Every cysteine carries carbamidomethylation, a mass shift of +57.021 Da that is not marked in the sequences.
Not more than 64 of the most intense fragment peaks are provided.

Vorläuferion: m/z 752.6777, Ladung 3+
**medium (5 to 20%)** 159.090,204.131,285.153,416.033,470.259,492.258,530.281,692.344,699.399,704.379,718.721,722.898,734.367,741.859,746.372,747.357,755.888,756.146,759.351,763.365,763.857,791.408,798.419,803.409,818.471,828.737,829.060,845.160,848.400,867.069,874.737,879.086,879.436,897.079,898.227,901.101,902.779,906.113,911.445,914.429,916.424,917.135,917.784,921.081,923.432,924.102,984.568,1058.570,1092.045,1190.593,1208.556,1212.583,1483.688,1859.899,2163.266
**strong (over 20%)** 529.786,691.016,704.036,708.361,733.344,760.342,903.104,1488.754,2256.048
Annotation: 2256.048: precursor, 733.344: y13++, 204.131: y2, 1208.556: y10, 159.090: immonium W
ID: SMEATSALSAVEMACWDIVGK, weak, 60%; else other, weak, 40%
Neutral mass: 2255.011 Da

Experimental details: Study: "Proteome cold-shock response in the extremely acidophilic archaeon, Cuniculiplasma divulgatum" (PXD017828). Sample source (organism): Cuniculiplasma divulgatum. The study asks how the acidophilic archaeon Cuniculiplasma divulgatum responds to a short cold shock. Triplicate exponential cultures grown at 37 °C were split; one half was placed at 0 °C for 3 h while the other half stayed at 37 °C, and intracellular proteomes were compared by label-free quantification. The sample: strain: S5 (JCM 30642T); material: cells; medium: modified DSMZ medium 88. Proteolytic enzyme: trypsin.